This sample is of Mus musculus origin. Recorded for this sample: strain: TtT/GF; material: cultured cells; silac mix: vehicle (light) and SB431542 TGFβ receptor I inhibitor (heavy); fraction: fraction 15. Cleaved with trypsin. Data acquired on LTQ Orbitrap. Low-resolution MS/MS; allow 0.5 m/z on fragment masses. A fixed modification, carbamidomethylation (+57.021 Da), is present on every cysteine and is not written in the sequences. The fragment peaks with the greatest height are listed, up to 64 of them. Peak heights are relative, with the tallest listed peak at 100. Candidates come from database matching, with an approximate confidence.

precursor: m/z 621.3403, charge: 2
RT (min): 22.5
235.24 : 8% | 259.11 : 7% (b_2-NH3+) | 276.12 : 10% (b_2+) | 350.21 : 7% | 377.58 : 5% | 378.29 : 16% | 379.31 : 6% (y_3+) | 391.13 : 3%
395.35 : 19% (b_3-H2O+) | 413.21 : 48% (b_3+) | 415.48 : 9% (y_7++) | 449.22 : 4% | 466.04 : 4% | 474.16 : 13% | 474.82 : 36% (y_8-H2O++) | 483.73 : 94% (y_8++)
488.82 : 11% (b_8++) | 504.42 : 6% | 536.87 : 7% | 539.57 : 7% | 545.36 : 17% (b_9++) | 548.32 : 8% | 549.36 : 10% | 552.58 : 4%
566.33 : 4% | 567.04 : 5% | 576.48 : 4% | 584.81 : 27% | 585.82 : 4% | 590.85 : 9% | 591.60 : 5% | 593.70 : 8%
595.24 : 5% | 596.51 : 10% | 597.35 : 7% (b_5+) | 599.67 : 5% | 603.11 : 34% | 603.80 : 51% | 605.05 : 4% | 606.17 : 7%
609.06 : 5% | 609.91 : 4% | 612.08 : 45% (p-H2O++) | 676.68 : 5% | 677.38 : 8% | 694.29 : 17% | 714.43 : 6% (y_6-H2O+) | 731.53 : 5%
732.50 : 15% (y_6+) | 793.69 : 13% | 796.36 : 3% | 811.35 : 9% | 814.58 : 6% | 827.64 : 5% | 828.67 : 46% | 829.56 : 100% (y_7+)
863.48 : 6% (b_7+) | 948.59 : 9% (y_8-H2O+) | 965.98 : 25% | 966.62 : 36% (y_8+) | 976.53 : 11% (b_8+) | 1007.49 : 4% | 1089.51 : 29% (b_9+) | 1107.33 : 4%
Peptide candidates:
1) FQHPSHELLK[Label:13C(6)]	secure, 99%
Formula: C51[13C]6H86N16O15
Monoisotopic mass: 1240.6660 Da
Precursor mass error: +0.0 ppm
Matched intensity: 54%
Precursor neutral mass: 1240.666 Da
Order not shown by the fragments: F1-Q2, H6-E7